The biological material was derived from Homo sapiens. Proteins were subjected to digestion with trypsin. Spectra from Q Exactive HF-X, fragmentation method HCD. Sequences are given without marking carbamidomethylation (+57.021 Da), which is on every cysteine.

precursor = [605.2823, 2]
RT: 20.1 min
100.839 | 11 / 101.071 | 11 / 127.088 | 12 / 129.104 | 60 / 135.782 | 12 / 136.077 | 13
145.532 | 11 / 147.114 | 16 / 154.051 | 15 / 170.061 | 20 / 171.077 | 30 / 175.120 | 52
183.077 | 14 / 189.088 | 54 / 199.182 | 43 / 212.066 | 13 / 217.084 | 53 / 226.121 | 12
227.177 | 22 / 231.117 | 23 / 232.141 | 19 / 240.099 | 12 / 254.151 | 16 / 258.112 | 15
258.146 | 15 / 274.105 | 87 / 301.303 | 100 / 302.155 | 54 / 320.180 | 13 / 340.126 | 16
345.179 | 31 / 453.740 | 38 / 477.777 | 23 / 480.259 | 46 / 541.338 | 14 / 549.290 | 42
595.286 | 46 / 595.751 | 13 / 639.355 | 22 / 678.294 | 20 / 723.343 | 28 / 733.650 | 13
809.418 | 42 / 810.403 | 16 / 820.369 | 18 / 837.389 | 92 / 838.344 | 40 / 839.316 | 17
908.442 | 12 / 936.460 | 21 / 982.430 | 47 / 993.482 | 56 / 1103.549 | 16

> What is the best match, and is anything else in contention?
SEGVNQDTFGR
Estimated probability: 99%

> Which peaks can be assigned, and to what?
101.071 [immonium Q], 175.120 [y1], 189.088 [a2], 217.084 [b2], 232.141 [y2], 274.105 [b3], 480.259 [y4], 595.286 [y5], 723.343 [y6], 820.369 [y7-NH3], 837.389 [y7], 936.460 [y8], 993.482 [y9]

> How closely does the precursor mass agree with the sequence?
Since the calculated m/z is 605.2784, the error works out to +6.5 ppm.

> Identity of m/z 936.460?
The ion y8 gives the peak at m/z 936.460; it corresponds to the last 8 residues (VNQDTFGR), charge 1+.